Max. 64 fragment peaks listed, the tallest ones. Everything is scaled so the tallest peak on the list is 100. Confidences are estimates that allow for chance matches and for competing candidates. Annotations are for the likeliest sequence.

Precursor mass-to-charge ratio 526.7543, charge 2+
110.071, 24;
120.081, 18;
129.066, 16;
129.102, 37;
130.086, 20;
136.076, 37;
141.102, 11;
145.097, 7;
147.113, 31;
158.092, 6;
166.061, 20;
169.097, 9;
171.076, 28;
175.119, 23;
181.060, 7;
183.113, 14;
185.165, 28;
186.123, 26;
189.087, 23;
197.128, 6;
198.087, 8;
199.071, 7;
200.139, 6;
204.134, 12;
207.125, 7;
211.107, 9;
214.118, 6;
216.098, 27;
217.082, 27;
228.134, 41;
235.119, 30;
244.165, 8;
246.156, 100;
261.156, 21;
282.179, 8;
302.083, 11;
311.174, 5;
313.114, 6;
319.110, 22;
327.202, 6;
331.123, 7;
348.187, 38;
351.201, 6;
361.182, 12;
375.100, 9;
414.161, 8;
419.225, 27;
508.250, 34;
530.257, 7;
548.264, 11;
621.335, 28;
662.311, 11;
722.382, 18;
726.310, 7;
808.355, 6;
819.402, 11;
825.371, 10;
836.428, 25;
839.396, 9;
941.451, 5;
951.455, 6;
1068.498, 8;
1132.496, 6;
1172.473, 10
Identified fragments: 175.119 y1+, 246.156 y2+, 361.182 y3+, 508.250 y4+, 621.335 y5+, 311.174 y5++, 722.382 y6+, 836.428 y7+, 951.455 y8+, 217.082 b2+, 331.123 b3+, 158.092 y1-NH3+, 819.402 y7-NH3+, 199.071 b2-H2O+, 313.114 b3-H2O+, 414.161 b4-H2O+, 189.087 a2+, 120.081 imm(F)
Peptide call: TDNTLFDAR (confident)
Modified residues: none; Formula: C44H69N13O17; Calculated monoisotopic mass: 1051.4934 Da; Backbone bonds with an ion: 8 of 8; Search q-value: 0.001; Observed mass: 1051.494 Da

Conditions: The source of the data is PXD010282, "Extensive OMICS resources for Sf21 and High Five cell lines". Species in the dataset: Spodoptera frugiperda and Trichoplusia ni. Sample conditions: strain: Sf21; material: cells; extract: tryptic peptides, high pH reversed-phase prefractionated; method: MaxQuant Andromeda peak list, HCD FTMS. Digestion enzyme: trypsin. Processing: isotope clusters collapsed and converted to charge 1; other peaks left as measured.